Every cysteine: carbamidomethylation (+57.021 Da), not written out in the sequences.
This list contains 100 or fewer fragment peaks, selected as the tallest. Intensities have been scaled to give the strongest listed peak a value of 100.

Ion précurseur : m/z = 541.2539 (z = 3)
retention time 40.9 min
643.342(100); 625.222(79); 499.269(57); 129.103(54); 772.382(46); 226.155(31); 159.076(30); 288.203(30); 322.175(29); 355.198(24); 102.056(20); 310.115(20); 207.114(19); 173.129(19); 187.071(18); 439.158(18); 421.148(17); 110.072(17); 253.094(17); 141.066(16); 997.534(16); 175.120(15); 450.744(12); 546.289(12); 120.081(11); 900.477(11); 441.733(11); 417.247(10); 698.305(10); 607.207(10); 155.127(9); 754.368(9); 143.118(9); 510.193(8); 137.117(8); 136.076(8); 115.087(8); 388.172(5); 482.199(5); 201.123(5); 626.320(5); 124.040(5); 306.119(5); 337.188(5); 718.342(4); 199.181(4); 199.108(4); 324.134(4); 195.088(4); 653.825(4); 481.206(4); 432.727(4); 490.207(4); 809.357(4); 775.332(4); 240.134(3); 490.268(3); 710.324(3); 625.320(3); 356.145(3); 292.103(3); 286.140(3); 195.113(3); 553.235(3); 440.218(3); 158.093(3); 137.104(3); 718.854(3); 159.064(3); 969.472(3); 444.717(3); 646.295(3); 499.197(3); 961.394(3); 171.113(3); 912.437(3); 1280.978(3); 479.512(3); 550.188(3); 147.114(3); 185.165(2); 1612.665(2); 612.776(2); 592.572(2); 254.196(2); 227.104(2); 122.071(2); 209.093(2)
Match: GEEGHDPKEPEQ(deam)LR
Match confidence: 0.99
Close rivals: -
Molecular formula: C67H104N20O27
Monoisotopic mass: 1620.7380 Da
Mass error: +1.2 ppm
Matched intensity: 70%
Neutral mass: 1620.740 Da
Peak annotations: 102.056 imm E, 110.072 imm H, 158.093 y1-NH3, 159.076 a2, 175.120 y1, 187.071 b2, 195.088 internal GH, 199.108 internal EP-CO, 209.093 internal EP-H2O, 226.155 internal PK, 227.104 internal EP, 253.094 internal HD, 288.203 y2, 310.115 internal GHD, 322.175 y5^2, 337.188 internal PKE-H2O, 355.198 internal PKE, 356.145 internal EPE, 417.247 y3, 439.158 internal EGHD, 441.733 y7-H2O^2, 450.744 y7^2, 481.206 b9-H2O^2, 482.199 a5, 490.207 b9^2, 490.268 y8-H2O^2, 499.269 y8^2, 510.193 b5, 546.289 y4, 607.207 b6-H2O, 625.222 b6, 625.320 y10^2, 626.320 y5-NH3, 643.342 y5, 653.825 y11^2, 718.342 y12^2, 754.368 y6-H2O, 772.382 y6, 900.477 y7, 961.394 b9-H2O, 997.534 y8

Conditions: The sample is from Homo sapiens. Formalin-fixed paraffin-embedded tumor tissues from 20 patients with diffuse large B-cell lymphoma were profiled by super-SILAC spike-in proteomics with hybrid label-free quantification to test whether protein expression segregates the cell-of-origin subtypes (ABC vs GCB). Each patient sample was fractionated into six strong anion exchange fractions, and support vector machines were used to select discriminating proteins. Sample details: material: formalin-fixed paraffin-embedded tumor tissue; clinical group: diffuse large B-cell lymphoma; mixed: patient tumor and super-SILAC cell line standard; extract: tryptic peptides, strong anion exchange fractionation. Enzyme: trypsin. Tandem mass spectra were obtained by HCD.